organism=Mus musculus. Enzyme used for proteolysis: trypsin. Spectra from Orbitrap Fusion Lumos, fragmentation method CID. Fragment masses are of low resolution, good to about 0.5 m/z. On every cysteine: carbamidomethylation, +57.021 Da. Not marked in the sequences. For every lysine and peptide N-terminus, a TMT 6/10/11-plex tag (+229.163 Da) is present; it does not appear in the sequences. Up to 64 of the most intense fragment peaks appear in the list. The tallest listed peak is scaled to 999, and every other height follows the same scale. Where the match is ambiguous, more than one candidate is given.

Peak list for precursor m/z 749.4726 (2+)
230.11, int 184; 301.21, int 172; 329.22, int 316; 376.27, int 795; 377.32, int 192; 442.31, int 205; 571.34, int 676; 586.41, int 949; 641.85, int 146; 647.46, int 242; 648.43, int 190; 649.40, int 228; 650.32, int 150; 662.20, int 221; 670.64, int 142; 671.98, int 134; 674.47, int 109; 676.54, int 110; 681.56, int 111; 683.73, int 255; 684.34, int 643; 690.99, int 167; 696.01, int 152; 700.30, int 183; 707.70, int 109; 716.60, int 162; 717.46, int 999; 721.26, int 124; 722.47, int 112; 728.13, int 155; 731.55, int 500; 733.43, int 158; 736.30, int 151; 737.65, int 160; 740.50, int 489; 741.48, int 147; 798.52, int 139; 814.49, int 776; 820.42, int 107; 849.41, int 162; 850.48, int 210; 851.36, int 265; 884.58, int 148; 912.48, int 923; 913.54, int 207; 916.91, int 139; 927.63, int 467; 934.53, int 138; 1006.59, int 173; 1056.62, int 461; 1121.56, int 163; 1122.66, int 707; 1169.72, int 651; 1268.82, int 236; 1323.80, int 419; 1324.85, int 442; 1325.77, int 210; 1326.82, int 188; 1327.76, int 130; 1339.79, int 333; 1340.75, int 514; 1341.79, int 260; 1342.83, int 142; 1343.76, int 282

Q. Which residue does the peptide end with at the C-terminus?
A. Lysine, K.

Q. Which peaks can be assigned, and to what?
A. 301.21 a(1) | 329.22 b(1) | 376.27 y(1) | 377.32 y(1) 13C | 442.31 b(2) | 571.34 b(3) | 586.41 y(3) | 684.34 b(4) | 700.30 y(4) | 740.50 precursor-H2O^2 | 798.52 b(6) | 814.49 y(6) | 884.58 a(7) | 912.48 b(7) | 913.54 b(7) 13C | 927.63 y(7) | 1056.62 y(8) | 1122.66 b(9) | 1169.72 y(9)

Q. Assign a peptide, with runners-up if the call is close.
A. VIELGGNPLK
ID confidence: 0.99

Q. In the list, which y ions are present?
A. y1, y3, y4, y6, y7, y8 and y9.

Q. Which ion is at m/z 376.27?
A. The peak at m/z 376.27 comes from y(1), that is, the last residue (K), charge 1+.

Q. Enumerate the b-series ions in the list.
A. b1, b2, b3, b4, b6, b7 and b9.

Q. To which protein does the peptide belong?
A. Decorin (Dcn, P28654), residues 173 to 182.